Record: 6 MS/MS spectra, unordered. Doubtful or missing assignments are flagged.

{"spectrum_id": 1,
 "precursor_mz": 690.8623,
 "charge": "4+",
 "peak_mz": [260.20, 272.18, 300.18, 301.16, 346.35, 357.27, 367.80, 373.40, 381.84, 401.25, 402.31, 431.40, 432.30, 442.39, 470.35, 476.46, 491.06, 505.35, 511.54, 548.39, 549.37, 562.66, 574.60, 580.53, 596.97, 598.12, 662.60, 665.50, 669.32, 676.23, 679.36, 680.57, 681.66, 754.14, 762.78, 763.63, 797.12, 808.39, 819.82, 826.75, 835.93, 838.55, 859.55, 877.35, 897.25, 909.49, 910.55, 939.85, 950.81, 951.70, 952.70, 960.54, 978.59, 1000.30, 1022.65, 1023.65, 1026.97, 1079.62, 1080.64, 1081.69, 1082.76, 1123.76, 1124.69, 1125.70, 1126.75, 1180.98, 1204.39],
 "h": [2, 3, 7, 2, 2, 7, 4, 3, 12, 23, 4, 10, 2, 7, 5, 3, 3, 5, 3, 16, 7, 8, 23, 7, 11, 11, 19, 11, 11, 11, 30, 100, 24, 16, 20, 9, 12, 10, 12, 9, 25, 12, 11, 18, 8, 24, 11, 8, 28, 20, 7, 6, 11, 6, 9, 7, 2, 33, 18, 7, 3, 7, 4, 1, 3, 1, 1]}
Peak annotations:
260.20: y2+
373.40: y3+
838.55: y7+
476.46: y8++
1022.65: y9+
1123.76: y10+
562.66: y10++
826.75: y15++
877.35: y16++
950.81: y17++
1000.30: y18++
835.93: y22+++
859.55: y23+++
381.84: b7++
431.40: b8++
819.82: b15++
797.12: b22+++
754.14: b14-H2O++
1023.65: y9+ isotope
1124.69: y10+ isotope
Possible peptides:
  (carb)-AAAHC(cam)AHVFTTVSQITAIEAQHLLK (confidence 65%)

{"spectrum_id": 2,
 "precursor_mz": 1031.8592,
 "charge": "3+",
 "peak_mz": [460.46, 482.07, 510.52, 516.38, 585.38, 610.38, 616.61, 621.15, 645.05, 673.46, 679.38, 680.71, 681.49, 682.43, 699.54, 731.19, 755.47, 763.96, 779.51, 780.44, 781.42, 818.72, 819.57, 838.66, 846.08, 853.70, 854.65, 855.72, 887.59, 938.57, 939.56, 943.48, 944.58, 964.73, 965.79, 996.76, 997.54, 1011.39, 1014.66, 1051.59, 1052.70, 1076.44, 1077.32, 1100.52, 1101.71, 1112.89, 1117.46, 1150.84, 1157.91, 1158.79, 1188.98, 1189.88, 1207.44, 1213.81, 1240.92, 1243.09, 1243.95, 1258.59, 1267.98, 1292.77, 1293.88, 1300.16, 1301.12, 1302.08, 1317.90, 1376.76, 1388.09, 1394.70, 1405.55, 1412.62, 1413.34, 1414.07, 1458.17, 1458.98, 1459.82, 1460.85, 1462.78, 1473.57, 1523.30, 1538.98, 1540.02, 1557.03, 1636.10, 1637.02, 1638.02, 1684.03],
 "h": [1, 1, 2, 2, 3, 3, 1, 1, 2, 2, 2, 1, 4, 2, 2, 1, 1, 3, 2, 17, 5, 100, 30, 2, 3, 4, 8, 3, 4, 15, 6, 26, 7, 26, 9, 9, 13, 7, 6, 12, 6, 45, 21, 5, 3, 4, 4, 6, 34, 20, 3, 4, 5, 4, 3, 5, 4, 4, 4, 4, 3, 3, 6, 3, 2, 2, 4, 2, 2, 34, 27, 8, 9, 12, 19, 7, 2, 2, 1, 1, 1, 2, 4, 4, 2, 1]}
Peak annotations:
938.57: y8+
1051.59: y9+
818.72: y14++
1076.44: y19++
1157.91: y20++
1412.62: y25++
610.38: b5+
681.49: b6+
780.44: b7+
943.48: b8+
1258.59: b11+
781.42: b7+ isotope
939.56: y8+ isotope
944.58: b8+ isotope
1052.70: y9+ isotope
Possible peptides:
  (cam)-NVPEIAVYPAFEAPPQYVLPTYEMAVK (confidence 40%)

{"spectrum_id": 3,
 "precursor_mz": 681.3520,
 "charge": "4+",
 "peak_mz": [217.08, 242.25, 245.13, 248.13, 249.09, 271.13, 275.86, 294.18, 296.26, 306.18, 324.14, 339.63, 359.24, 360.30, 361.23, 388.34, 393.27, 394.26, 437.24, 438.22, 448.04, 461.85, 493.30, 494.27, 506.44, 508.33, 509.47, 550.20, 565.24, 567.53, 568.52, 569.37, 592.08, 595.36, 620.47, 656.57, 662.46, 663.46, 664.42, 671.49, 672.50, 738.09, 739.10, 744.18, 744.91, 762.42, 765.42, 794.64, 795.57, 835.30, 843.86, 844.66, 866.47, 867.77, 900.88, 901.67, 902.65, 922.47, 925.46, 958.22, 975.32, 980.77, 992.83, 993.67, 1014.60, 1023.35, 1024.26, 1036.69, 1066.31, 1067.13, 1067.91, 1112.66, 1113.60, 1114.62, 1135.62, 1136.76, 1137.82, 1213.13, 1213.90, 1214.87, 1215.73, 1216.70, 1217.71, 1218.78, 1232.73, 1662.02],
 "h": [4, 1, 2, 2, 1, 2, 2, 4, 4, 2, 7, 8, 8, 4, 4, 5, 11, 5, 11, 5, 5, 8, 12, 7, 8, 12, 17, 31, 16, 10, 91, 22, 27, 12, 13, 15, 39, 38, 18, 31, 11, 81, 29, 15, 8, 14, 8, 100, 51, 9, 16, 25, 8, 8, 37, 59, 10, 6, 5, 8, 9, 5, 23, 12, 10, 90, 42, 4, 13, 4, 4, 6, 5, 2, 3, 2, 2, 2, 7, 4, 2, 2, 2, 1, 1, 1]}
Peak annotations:
294.18: y2+
493.30: y4+
592.08: y5+
925.46: y8+
656.57: y11++
738.09: y12++
794.64: y13++
843.86: y14++
900.88: y15++
1023.35: y17++
324.14: b2+
437.24: b3+
550.20: b4+
339.63: b5++
388.34: b6++
922.47: b7+
461.85: b7++
568.52: b9++
992.83: b16++
1066.31: b17++
744.18: b18+++
Possible peptides:
  (cam)-HELLQPFNVLYEKEGEFVAQFK (confidence 50%)
  H(cam)ELLQPFNVLYEKEGEFVAQFK (confidence 15%)
  HE(cam)LLQPFNVLYEKEGEFVAQFK (confidence 5%)
The peaks do not settle the modification site.

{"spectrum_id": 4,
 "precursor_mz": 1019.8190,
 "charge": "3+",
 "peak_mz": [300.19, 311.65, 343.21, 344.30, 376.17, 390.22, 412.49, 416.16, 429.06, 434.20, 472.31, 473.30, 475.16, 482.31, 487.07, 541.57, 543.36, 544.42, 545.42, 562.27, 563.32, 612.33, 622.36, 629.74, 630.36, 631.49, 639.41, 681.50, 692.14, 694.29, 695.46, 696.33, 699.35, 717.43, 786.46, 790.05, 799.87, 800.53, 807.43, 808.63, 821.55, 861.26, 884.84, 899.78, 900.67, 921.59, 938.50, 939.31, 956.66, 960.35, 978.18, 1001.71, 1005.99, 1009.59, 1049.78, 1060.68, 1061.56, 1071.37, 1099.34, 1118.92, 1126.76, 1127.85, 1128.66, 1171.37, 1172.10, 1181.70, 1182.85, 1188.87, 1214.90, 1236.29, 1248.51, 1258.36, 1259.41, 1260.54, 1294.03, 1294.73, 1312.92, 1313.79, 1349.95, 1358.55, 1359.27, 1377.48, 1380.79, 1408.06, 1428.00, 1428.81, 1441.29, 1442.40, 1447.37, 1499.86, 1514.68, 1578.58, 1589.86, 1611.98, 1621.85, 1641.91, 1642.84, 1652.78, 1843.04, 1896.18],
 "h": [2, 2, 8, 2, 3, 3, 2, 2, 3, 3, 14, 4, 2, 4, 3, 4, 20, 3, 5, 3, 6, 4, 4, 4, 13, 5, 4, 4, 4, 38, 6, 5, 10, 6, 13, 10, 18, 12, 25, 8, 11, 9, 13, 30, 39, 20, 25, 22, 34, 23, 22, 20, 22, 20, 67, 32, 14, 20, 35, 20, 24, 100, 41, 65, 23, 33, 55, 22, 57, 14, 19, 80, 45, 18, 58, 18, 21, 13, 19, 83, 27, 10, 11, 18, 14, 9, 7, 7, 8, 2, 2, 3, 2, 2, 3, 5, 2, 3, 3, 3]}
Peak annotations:
434.20: y4+
563.32: y5+
694.29: y6+
807.43: y7+
938.50: y8+
1009.59: y9+
1181.70: y11+
799.87: y14++
899.78: y16++
956.66: y17++
1005.99: y18++
1049.78: y19++
1099.34: y20++
1127.85: y21++
1171.37: y22++
1214.90: y23++
1258.36: y24++
1294.03: y25++
1358.55: y26++
1408.06: y27++
343.21: b3+
472.31: b4+
543.36: b5+
630.36: b6+
717.43: b7+
861.26: b9+
960.35: b10+
1060.68: b21++
1182.85: b23++
1248.51: b24++
1312.92: b25++
1377.48: b26++
1428.00: b27++
612.33: b6-H2O+
699.35: b7-H2O+
786.46: b8-H2O+
1447.37: b28-H2O++
473.30: b4+ isotope
544.42: b5+ isotope
631.49: b6+ isotope
695.46: y6+ isotope
808.63: y7+ isotope
Possible peptides:
  (carb)-SLVEASSSGVSVLSLC(cam)EKGDAMIMEETGK (confidence 90%)
Formula: C125H213N33O49S3; Theoretical neutral mass: 3056.4352 Da

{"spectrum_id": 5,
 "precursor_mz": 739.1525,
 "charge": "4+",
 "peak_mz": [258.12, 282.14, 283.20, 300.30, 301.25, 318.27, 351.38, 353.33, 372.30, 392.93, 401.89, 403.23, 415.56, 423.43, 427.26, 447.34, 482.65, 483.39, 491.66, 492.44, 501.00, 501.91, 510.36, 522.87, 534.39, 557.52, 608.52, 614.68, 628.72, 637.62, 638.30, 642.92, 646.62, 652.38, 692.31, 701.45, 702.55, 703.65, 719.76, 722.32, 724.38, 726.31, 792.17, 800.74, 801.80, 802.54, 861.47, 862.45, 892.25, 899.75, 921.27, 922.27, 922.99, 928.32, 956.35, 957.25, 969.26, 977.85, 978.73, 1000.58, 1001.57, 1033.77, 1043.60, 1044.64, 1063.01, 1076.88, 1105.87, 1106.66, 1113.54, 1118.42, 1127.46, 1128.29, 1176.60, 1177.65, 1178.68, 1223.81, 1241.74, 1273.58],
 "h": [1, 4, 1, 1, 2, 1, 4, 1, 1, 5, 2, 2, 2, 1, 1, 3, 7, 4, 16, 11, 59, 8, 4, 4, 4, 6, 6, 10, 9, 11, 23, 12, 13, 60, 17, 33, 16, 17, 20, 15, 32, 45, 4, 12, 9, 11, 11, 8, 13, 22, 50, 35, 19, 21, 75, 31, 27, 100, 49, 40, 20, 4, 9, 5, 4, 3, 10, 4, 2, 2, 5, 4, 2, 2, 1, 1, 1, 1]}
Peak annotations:
701.45: y6+
351.38: y6++
802.54: y7+
401.89: y7++
1000.58: y9+
501.00: y9++
1113.54: y10+
557.52: y10++
921.27: b16++
614.68: b16+++
977.85: b17++
652.38: b17+++
1076.88: b19++
1127.46: b20++
534.39: b5-NH3+
702.55: y6+ isotope
1001.57: y9+ isotope
Possible peptides:
  KPLPDHVSIVEPK(carb)DEILPTTPISEQK (confidence 30%)
  K(carb)PLPDHVSIVEPKDEILPTTPISEQK (confidence 10%)
The peaks do not settle the modification site.

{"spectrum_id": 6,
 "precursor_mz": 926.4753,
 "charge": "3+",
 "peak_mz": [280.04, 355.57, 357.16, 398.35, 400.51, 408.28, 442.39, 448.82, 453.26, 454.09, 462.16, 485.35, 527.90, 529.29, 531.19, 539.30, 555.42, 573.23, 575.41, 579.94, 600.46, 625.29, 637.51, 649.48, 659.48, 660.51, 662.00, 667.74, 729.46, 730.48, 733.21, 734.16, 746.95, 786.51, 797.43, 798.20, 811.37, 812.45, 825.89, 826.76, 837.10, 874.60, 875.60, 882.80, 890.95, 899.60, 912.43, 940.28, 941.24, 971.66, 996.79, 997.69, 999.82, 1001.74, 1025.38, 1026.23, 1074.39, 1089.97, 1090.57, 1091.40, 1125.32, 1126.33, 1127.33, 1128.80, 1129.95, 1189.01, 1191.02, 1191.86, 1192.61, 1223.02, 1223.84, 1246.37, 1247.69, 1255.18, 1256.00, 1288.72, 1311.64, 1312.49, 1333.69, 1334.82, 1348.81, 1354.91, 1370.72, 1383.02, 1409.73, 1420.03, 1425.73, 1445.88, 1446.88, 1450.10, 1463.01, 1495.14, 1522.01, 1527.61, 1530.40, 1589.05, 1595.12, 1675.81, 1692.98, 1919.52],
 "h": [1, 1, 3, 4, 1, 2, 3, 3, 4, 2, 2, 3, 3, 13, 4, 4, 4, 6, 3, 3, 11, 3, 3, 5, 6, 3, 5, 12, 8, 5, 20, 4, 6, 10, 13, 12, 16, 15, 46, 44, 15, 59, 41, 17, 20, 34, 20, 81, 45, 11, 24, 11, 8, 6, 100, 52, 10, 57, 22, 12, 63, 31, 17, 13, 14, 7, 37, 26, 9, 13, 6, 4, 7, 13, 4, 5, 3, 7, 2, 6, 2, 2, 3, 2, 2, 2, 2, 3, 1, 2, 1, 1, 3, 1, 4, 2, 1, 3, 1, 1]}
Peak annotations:
659.48: y6+
575.41: y10++
1333.69: y12+
667.74: y12++
733.21: y13++
797.43: y14++
825.89: y15++
882.80: y16++
940.28: y17++
996.79: y18++
1025.38: y19++
1089.97: y20++
1125.32: y21++
1191.02: y22++
837.10: y23+++
874.60: y24+++
398.35: b3+
529.29: b4+
600.46: b5+
729.46: b6+
786.51: b7+
899.60: b8+
660.51: y6+ isotope
730.48: b6+ isotope
Possible peptides:
  (carb)-ILQMAEGIDIGEMPSYDLVLSKPSK (confidence 85%)
Formula: C122H201N29O40S2; Theoretical neutral mass: 2776.4027 Da; From protein: NF-kappa-B-repressing factor (NKRF, O15226)

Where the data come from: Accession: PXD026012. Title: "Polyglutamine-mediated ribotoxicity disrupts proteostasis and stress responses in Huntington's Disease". Species listed for the study: Homo sapiens and Mus musculus. Proteins were subjected to digestion with trypsin. Low-resolution MS/MS; allow 0.5 m/z on fragment masses.